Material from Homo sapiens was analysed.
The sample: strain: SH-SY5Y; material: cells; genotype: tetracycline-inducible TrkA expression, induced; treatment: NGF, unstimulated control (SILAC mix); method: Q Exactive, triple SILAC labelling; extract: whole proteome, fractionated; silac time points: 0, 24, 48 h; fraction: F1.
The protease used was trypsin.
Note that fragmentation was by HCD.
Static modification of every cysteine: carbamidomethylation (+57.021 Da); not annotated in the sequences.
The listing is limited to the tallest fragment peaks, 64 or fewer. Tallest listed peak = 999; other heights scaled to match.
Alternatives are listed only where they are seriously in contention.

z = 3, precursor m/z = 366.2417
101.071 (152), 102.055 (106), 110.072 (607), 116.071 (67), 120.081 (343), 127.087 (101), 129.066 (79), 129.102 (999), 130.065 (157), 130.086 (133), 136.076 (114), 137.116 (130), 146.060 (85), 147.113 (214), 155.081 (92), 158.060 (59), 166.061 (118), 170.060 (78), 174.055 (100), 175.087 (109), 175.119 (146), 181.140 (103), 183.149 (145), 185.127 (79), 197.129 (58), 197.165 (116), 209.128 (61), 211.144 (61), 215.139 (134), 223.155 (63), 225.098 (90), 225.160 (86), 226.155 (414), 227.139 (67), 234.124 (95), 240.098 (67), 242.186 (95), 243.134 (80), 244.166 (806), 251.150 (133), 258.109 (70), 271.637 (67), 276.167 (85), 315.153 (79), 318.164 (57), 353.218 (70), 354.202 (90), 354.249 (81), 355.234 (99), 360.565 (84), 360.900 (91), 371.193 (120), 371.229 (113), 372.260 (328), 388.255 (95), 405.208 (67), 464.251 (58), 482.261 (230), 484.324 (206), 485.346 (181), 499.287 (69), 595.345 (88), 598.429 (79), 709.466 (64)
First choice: KLEQLIKPK, 99%
Chemical formula: C51H93N13O13 | Error: +1.5 ppm | Share of listed intensity explained: 52% | Backbone bonds with an ion: 7 of 8 | Protein: Sacsin (SACS, Q9NZJ4) | Protein positions: 3565-3573 | Species: Homo sapiens | Measured neutral mass: 1095.703 Da | Order not shown by the fragments: K1-L2
Labelled peaks:
101.071 152 Imm-Q
102.055 106 Imm-E
110.072 607 n/a
116.071 67 n/a
120.081 343 n/a
127.087 101 n/a
129.066 79 n/a
129.102 999 y1-H2O
130.065 157 n/a
130.086 133 y1-NH3
136.076 114 n/a
137.116 130 n/a
146.060 85 n/a
147.113 214 y1
155.081 92 n/a
158.060 59 n/a
166.061 118 n/a
170.060 78 n/a
174.055 100 n/a
175.087 109 n/a
175.119 146 n/a
181.140 103 n/a
183.149 145 n/a
185.127 79 n/a
197.129 58 n/a
197.165 116 n/a
209.128 61 n/a
211.144 61 n/a
215.139 134 n/a
223.155 63 n/a
225.098 90 n/a
225.160 86 b2-NH3
226.155 414 y2-H2O
227.139 67 y2-NH3
234.124 95 n/a
240.098 67 n/a
242.186 95 b2
243.134 80 n/a
244.166 806 y2
251.150 133 n/a
258.109 70 n/a
271.637 67 n/a
276.167 85 n/a
315.153 79 n/a
318.164 57 n/a
353.218 70 b3-H2O
354.202 90 b3-NH3
354.249 81 y3-H2O
355.234 99 y3-NH3
360.565 84 prec-NH3^3+
360.900 91 prec-NH3^3+ 13C
371.193 120 internal LEQ
371.229 113 b3
372.260 328 y3
388.255 95 n/a
405.208 67 n/a
464.251 58 n/a
482.261 230 b4-NH3
484.324 206 n/a
485.346 181 y4
499.287 69 b4
595.345 88 b5-NH3
598.429 79 y5
709.466 64 y6-NH3